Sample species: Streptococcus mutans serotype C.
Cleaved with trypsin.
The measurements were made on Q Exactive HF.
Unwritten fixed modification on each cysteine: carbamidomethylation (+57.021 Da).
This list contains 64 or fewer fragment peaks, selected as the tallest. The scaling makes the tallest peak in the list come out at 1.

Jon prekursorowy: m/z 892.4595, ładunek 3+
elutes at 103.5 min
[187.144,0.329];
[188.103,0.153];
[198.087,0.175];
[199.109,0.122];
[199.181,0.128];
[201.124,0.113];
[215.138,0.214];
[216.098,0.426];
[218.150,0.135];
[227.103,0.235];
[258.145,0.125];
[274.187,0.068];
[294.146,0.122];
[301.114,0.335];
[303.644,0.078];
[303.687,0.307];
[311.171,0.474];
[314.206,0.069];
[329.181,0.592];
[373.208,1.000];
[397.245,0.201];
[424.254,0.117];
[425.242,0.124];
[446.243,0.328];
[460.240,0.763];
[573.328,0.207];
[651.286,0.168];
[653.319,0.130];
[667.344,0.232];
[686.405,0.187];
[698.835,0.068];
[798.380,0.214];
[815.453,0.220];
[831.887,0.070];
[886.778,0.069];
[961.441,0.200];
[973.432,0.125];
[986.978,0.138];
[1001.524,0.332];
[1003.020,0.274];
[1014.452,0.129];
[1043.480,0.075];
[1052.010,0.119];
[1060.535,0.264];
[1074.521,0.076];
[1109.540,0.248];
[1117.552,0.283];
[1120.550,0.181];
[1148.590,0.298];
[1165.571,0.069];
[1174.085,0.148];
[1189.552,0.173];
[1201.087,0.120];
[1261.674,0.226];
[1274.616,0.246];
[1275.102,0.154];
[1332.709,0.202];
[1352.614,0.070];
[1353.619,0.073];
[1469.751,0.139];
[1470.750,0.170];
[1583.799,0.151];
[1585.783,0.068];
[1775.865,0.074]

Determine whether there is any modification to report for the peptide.
Reportable modification: yes; deamidation on N6.

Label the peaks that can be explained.
y3 = 373.208, y4 = 460.240, y5 = 573.328, y6 = 686.405, y7 = 815.453, y8 = 1001.524, y9 = 1148.590, y10 = 1261.674, y11 = 1332.709, y12 = 1469.751, y13 = 1583.799, y18++ = 1003.020, y19++ = 1060.535, y20++ = 1117.552, y21++ = 1174.085, b2 = 216.098, b3 = 329.181, b19++ = 1052.010, y2-H2O = 258.145, y21-NH3++ = 1165.571, b2-H2O = 198.087, b3-H2O = 311.171, b4-H2O = 424.254, b4-NH3 = 425.242, b6-H2O = 653.319, b10-H2O = 961.441, b11-H2O = 1074.521, b12-NH3 = 1189.552, b14-H2O++ = 698.835, b18-NH3++ = 986.978, a2 = 188.103, prec-NH3+++ = 886.778, int. PE-CO = 199.109, int. SL = 201.124, int. PE = 227.103, int. SLI = 314.206, y12 M+1 = 1470.750

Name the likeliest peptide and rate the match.
QSLINN[Deamidated]GGGHLNHALFWELLSPEK (95%)

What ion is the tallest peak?
m/z 373.208: y3, the last 3 residues (PEK), charge 1+.

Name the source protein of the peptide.
Superoxide dismutase [Mn/Fe] (sodA, P09738), residues 69 to 92.

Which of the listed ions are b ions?
b2, b3 and b19.